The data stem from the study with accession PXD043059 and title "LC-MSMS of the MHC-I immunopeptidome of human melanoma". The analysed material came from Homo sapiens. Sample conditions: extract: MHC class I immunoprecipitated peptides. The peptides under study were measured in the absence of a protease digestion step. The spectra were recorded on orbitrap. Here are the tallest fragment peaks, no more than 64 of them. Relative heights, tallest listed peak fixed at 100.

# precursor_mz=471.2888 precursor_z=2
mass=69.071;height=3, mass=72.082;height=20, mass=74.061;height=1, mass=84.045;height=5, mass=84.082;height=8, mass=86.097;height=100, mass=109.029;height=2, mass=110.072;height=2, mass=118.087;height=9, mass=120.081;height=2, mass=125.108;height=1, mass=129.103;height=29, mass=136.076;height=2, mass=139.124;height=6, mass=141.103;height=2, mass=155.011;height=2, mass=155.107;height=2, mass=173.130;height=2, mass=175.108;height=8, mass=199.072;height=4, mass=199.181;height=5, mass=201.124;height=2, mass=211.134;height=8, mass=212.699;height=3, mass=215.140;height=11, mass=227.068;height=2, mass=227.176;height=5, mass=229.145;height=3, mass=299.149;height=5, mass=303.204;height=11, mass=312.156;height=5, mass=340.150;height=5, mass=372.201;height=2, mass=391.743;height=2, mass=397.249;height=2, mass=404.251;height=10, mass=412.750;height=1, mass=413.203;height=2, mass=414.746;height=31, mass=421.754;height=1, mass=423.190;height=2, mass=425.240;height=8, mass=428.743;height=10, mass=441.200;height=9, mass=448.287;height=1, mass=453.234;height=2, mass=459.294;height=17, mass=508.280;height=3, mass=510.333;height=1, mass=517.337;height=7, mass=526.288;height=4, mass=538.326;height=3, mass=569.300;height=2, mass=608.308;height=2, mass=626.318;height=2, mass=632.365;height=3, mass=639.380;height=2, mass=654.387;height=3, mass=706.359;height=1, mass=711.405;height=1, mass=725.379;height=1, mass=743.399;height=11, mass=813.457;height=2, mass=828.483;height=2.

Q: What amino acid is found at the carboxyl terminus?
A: Valine [V].

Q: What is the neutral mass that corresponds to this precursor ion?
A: 940.563 Da; that is (m/z − 1.00728) times 2.

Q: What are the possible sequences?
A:
1. PVDLLTGKV	98%

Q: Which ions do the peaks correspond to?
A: 72.08 [imm V] | 74.06 [imm T] | 84.08 [imm K-NH3] | 86.10 [imm L/I] | 118.09 [y1] | 199.18 [LL-CO internal] | 215.14 [LT internal] | 227.18 [LL internal] | 303.20 [y3] | 312.16 [b3] | 397.25 [a4] | 404.25 [y4] | 412.75 [b8^2] | 425.24 [b4] | 510.33 [a5] | 517.34 [y5] | 538.33 [b5] | 639.38 [b6]

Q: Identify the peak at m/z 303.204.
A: m/z 303.204 is identified as y3, representing the last 3 residues (GKV), charge 1+.

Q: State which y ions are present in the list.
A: y1, y3, y4 and y5.